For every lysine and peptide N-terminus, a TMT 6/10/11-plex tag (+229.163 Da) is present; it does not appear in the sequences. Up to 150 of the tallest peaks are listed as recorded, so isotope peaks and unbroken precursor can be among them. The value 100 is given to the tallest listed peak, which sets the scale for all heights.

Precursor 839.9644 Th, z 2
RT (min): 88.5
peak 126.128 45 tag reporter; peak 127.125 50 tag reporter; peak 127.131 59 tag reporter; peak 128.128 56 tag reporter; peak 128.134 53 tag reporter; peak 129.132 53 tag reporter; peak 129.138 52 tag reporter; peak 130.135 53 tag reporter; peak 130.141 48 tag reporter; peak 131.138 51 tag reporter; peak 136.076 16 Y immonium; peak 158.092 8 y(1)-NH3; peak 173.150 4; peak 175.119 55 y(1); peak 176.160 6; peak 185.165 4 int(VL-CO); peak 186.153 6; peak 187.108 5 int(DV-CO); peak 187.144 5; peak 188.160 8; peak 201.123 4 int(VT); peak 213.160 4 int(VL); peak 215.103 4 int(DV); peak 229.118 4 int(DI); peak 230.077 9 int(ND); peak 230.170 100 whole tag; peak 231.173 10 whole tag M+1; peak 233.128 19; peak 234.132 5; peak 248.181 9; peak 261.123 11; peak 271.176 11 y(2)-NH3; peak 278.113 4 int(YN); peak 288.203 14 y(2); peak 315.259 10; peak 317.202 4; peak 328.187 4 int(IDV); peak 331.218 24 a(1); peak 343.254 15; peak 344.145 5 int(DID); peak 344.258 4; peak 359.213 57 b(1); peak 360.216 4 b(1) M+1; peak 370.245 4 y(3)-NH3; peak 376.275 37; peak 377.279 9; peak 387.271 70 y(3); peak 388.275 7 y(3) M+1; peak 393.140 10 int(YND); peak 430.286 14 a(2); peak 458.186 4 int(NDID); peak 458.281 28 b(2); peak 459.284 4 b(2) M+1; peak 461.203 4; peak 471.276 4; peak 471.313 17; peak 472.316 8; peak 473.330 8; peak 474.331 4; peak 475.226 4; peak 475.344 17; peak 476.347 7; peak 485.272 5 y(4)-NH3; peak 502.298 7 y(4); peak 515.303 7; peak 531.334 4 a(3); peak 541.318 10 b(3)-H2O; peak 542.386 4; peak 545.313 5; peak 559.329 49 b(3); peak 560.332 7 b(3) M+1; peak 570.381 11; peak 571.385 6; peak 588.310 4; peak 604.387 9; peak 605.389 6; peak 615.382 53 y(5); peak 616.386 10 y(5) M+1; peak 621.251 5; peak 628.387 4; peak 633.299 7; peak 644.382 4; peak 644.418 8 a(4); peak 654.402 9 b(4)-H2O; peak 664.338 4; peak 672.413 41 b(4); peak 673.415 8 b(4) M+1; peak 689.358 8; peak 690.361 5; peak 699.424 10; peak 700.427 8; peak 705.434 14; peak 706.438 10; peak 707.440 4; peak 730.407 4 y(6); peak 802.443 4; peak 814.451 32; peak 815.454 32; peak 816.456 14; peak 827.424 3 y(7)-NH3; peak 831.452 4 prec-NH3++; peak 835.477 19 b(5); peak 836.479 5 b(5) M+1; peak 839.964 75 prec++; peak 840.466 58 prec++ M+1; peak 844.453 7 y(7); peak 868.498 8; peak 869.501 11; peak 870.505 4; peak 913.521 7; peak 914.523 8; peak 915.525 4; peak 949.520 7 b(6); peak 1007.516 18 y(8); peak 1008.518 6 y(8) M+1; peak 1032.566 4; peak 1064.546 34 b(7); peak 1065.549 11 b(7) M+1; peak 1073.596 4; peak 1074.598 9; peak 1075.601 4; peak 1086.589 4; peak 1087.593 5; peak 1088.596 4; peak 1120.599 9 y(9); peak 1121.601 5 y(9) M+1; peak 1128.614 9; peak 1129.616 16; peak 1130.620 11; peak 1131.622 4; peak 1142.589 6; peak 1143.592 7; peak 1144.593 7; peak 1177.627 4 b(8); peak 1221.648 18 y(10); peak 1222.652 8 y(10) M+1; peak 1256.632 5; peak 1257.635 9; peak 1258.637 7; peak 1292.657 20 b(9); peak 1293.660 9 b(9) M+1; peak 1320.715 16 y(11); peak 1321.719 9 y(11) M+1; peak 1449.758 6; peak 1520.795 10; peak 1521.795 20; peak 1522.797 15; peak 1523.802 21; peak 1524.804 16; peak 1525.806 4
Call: EVTIYNDIDVLR
Certainty: secure, 99%
PTMs: only the fixed ones; Chemical formula: C72[13C]4H124N17[15N]O24; Calculated mass: 1677.9140 Da; Explained intensity: 69%; Bond coverage: 11 of 11; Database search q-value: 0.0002; From protein: GH19047p (bez, Q961K6); Taxon: Drosophila melanogaster; Precursor neutral mass: 1677.914 Da

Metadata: The sample was taken from Drosophila melanogaster. Recorded for this sample: run type: fraction series; strain: w1118; material: thorax (skeletal muscle), male; mixed conditions: age 1 week and 8 weeks; fraction: 11. Proteins were cut into peptides with trypsin. Spectra were acquired by HCD fragmentation; the instrument was Orbitrap Fusion.